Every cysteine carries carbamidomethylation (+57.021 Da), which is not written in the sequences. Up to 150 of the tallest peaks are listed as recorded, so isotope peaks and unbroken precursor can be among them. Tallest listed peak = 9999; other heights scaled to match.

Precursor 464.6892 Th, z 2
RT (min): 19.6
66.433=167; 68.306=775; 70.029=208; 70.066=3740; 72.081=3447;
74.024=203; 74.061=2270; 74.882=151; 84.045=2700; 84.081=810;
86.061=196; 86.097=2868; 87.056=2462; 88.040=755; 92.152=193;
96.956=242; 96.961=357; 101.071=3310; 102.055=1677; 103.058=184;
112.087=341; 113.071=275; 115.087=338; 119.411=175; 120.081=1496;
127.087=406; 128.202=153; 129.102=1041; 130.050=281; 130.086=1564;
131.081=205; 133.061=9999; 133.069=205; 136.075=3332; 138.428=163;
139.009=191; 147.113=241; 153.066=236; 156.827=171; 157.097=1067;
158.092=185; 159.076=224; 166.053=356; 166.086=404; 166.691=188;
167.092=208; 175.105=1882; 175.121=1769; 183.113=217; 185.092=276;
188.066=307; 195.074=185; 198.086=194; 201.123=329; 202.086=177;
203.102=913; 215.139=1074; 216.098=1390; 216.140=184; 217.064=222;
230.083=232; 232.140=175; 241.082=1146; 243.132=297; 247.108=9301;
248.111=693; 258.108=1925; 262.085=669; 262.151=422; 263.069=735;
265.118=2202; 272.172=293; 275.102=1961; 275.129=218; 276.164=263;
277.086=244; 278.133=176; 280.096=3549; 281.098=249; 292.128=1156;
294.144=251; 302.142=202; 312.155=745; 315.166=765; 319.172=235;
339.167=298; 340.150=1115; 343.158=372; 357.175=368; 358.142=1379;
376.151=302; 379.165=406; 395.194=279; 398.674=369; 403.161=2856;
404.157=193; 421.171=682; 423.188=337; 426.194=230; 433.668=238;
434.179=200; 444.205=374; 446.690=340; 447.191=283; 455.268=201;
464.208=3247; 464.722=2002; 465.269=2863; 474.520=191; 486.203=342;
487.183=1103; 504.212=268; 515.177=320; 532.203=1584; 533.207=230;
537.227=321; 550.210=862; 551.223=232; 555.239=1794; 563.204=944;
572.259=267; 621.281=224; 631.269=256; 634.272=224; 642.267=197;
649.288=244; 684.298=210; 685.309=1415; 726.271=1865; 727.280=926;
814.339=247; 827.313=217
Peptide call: EYQEVM(+15.99)N [high, 95%]
PTMs: oxidation on M6 | Elemental formula: C38H57N9O16S | Precursor mass error: -0.6 ppm | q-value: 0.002 | Observed mass: 927.364 Da | Cleavage: one end was not made by the enzyme | Order not shown by the fragments: E1-Q3
Fragment annotation:
V immonium 72.081
E-H2O immonium 84.045
N immonium 87.056
Q immonium 101.071
a1+ 102.055
a1+ isotope 103.058
y1+ 133.061
Y immonium 136.075
y2-CH4SO+ 216.098
y2-H2O+ 262.085
y2-NH3+ 263.069
a2+ 265.118
b2-H2O+ 275.102
y2+ 280.096
y2+ isotope 281.098
y3-CH4SO+ 315.166
int QEV-H2O 339.167
int QEV 357.175
int EVM(+15.99)-H2O 358.142
int EVM(+15.99) 376.151
y3+ 379.165
b3-H2O+ 403.161
b3+ 421.171
y4-CH4SO+ 444.205
int QEVM(+15.99) 504.212
b4-H2O+ 532.203
b4-H2O+ isotope 533.207
b4+ 550.210
b5-H2O+ 631.269
b5+ 649.288

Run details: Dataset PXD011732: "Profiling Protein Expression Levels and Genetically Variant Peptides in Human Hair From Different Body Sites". This sample is of Homo sapiens origin. Protease used: trypsin. MS2 spectra: HCD, acquired on Q Exactive.